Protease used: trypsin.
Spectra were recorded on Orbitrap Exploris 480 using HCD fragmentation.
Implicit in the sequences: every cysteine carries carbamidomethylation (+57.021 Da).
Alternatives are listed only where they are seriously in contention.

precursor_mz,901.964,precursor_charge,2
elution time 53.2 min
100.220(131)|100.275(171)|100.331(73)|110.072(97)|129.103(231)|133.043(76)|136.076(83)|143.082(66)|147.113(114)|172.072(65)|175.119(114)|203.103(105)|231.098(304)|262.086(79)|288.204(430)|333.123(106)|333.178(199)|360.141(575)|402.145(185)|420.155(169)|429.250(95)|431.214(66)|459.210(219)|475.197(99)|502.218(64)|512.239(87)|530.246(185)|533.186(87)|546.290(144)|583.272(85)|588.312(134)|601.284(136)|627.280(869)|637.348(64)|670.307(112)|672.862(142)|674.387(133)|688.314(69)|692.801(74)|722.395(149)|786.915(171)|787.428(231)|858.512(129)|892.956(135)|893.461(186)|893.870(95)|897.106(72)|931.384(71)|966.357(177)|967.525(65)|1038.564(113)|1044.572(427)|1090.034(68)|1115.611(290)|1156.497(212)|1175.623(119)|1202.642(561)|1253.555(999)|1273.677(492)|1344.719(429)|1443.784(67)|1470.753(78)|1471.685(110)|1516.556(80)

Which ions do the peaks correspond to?
y1-H2O = 129.103 | internal AA = 143.082 | y1 = 147.113 | a2 = 203.103 | b2 = 231.098 | y3 = 333.178 | b3 = 360.141 | a4 = 431.214 | b4 = 459.210 | b5-H2O = 512.239 | b5 = 530.246 | y5 = 546.290 | b6-H2O = 583.272 | b6 = 601.284 | y13²⁺ = 637.348 | b7-H2O = 670.307 | y14²⁺ = 672.862 | y6 = 674.387 | b7 = 688.314 | y15²⁺ = 722.395 | y16²⁺ = 786.915 | y8 = 858.512 | precursor-H2O²⁺ = 892.956 | precursor-H2O²⁺ isotope = 893.461 | y10 = 1044.572 | y11 = 1115.611 | y12 = 1202.642 | y13 = 1273.677 | y14 = 1344.719 | y15 = 1443.784 | b15 = 1470.753

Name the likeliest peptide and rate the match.
TEEVAASAGEALKNVGEK 99%

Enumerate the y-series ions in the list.
y1, y3, y5, y6, y8, y10, y11, y12, y13, y14, y15 and y16.